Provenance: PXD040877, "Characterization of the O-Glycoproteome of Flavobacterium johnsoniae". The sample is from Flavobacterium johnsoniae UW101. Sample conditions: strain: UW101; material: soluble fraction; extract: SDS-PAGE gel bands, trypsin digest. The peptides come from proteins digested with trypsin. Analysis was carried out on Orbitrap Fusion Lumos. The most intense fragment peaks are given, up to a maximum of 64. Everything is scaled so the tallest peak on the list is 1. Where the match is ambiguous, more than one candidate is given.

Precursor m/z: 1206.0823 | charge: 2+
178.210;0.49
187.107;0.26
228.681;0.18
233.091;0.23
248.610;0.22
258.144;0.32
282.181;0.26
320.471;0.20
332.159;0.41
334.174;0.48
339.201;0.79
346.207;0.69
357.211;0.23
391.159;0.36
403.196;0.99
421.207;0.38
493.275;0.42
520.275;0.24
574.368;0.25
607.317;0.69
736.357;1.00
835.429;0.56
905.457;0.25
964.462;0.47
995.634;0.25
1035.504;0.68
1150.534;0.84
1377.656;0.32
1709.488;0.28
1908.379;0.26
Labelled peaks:
ion	m/z
y3 +AQK	346.207
y4 +F	493.275
y5 +N	607.317
y6 +E	736.357
y7 +V	835.429
y8 +E	964.462
y9 +A	1035.504
y10 +D	1150.534
y12 +NL	1377.656
b3 +GLY	334.174
b4 +S	421.207
b5 +V	520.275
y2-NH3	258.144
b4-H2O	403.196
internal SV	187.107
internal ENF	391.159
Sequences that fit: {"GLYSVLSNAENLDAEVENFAQK": 0.99}
Formula: C105H163N27O38; Precursor error: -6.3 ppm; Intensity explained: 67%; Backbone bonds with an ion: 12 of 21; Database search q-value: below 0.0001; Protein match: Enoyl-CoA hydratase/isomerase (Fjoh_0598, A5FME3); Taxon: Flavobacterium johnsoniae; Residues the ladder does not order: G1-Y3, L6-E10, N11-L12, A20-K22